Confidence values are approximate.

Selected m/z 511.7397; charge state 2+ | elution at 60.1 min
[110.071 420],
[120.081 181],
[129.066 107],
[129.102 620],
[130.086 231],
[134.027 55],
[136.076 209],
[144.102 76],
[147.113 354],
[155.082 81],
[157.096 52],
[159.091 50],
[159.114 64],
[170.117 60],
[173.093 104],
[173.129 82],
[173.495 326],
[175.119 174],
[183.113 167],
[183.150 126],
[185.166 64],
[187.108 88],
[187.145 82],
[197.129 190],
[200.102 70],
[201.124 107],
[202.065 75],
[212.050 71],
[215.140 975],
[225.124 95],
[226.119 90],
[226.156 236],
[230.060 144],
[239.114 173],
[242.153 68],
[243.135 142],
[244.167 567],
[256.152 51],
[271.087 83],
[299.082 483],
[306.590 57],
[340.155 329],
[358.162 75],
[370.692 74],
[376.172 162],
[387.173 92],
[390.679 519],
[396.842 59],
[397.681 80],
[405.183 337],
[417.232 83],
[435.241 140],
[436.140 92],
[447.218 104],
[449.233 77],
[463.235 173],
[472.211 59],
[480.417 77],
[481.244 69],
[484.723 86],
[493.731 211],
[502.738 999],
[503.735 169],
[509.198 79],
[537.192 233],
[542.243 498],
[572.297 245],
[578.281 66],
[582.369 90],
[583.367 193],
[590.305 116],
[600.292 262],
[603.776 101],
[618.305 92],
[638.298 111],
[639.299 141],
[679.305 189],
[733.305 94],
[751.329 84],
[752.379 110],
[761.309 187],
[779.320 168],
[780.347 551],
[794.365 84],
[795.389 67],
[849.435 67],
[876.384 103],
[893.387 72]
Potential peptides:
* EITHHC(+58.01)PK (confidence 99%)
Molecular formula: C43H67N13O14S
Precursor error: -0.3 ppm
Bond coverage: 7 of 7
Protein's organism: Homo sapiens
Measured neutral mass: 1021.465 Da
Cleavage: one end was not made by the enzyme
Stretches of unproven order: none
Fragment matches: imm. H = 110.071; y1-18 = 129.102; y1-17 = 130.086; y1 = 147.113; a2 = 215.140; b2-18 = 225.124; y2-18 = 226.156; internal TH = 239.114; b2 = 243.135; y2 = 244.167; internal HC(+58.01)-28 = 271.087; internal HC(+58.01) = 299.082; y5^2+ = 340.155; internal THH-18 = 358.162; internal THH = 376.172; y3-18 = 387.173; y6^2+ = 390.679; y3 = 405.183; internal HHC(+58.01) = 436.140; y7^2+ = 447.218; b4-18 = 463.235; b4 = 481.244; precursor-18^2+ = 502.738; internal THHC(+58.01) = 537.192; y4 = 542.243; a5 = 590.305; b5-18 = 600.292; b5 = 618.305; y5 = 679.305; a6 = 751.329; b6-18 = 761.309; b6 = 779.320; y6 = 780.347; b7 = 876.384

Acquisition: Origin (species): Homo sapiens. The sample: material: immortalized podocytes, streptavidin pulldown; treatment: BioID bait Cdc42; genotype: wild type. Proteins were subjected to digestion with trypsin. Which instrument? Orbitrap Fusion.